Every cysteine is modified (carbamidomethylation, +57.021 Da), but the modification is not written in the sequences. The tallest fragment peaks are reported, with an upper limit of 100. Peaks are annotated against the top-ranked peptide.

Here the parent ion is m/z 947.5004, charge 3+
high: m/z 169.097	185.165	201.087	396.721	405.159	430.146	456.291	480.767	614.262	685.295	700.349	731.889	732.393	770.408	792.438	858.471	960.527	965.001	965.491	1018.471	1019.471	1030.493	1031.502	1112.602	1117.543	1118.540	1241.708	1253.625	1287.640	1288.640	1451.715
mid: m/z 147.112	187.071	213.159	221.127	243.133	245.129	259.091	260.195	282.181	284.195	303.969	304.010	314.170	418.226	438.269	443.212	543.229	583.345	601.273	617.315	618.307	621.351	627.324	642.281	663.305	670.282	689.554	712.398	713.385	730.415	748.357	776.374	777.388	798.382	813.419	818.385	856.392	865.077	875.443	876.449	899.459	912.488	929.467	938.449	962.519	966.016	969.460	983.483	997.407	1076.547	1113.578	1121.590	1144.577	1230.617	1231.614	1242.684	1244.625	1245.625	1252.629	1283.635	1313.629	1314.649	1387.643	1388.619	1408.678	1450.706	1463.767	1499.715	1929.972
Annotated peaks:
147.11: y1
185.17: a2
213.16: b2
282.18: internal-PAL
396.72: y8²⁺
405.16: internal-PFC
480.77: y10²⁺
617.32: b5
621.35: y13²⁺
700.35: internal-PFCPVV
792.44: y8
813.42: b7
912.49: b8
960.53: y10
965.00: y19²⁺
1112.60: y22²⁺
1241.71: y13
1245.63: b24-H2O²⁺
1314.65: y25²⁺
Candidate peptides:
1) VLPFCPVVPWTSSEPALPAPPGHAVSK (0.85)
PTMs: only the fixed ones; Calculated mass: 2839.4731 Da; Cleavages seen: 8 of 26; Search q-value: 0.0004; Source protein: MGC157368 protein (MGC157368, A4IFS0); Residues: 49-75; Neutral mass: 2839.479 Da; Residues whose order the peaks leave open: V1-L2, P3-C5, P6-V7, P9-E14, P15-L17, P18-A19, P20-S26

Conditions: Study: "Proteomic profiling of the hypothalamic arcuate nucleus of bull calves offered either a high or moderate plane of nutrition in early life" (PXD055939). Species sampled: Bos taurus. Sample details: material: hypothalamic arcuate nucleus. Proteins were digested with trypsin. Which instrument and fragmentation? Q Exactive HF and HCD.